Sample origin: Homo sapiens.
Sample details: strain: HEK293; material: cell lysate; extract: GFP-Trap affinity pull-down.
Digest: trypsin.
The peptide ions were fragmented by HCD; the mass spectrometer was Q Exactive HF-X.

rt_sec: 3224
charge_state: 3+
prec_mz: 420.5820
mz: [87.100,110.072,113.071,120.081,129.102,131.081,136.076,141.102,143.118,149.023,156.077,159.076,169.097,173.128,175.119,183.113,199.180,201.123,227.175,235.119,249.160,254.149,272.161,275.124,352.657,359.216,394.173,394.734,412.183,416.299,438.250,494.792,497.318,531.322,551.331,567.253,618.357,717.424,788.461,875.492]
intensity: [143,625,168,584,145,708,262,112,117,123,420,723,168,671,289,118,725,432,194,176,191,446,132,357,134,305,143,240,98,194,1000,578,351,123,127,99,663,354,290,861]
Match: ASLISAVSDKLR [very high, 99%]
PTMs: none
Elemental formula: C54H98N16O18
Error: -0.3 ppm
Intensity explained: 67%
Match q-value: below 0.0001
Species: Homo sapiens
Assignments: 131.081 a2, 159.076 b2, 173.128 SL-28 internal, 175.119 y1, 183.113 SL-18 internal, 199.180 LI-28 internal, 201.123 SL internal, 227.175 LI internal, 254.149 b3-18, 272.161 b3, 359.216 y6^2, 394.734 y7^2, 416.299 y3, 438.250 y8^2, 494.792 y9^2, 531.322 y4, 551.331 y10^2, 618.357 y5, 717.424 y6, 788.461 y7, 875.492 y8